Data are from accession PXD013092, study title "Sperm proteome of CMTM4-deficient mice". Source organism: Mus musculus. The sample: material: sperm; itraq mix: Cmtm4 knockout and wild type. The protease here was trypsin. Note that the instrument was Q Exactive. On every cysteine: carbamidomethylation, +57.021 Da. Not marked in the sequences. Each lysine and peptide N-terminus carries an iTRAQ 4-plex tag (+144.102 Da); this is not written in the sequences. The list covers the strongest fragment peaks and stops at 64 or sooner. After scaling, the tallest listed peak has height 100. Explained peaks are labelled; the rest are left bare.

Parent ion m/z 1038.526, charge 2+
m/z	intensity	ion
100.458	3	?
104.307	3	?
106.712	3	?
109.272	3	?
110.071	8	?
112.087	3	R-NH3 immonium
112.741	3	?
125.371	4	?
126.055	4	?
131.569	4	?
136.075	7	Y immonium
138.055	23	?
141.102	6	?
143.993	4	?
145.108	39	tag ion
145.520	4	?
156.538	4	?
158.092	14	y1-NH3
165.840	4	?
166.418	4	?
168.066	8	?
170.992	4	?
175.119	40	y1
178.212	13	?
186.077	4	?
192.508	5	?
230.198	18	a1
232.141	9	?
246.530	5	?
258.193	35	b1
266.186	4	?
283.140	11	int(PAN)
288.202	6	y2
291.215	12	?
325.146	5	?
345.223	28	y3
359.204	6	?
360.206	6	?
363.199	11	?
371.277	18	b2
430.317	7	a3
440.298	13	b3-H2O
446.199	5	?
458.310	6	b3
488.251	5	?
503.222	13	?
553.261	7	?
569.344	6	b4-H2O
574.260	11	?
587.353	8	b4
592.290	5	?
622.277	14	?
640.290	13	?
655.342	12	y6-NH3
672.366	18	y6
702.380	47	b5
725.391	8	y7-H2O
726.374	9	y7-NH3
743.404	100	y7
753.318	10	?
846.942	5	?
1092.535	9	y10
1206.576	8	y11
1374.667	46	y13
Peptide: LLSEDPANYADAPTEGIR - very strong, 99%
Modifications: only the fixed ones | Explained intensity: 66% | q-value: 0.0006 | Protein: 5-oxoprolinase (Oplah, Q8K010) | Organism: Mus musculus | Precursor neutral mass: 2075.037 Da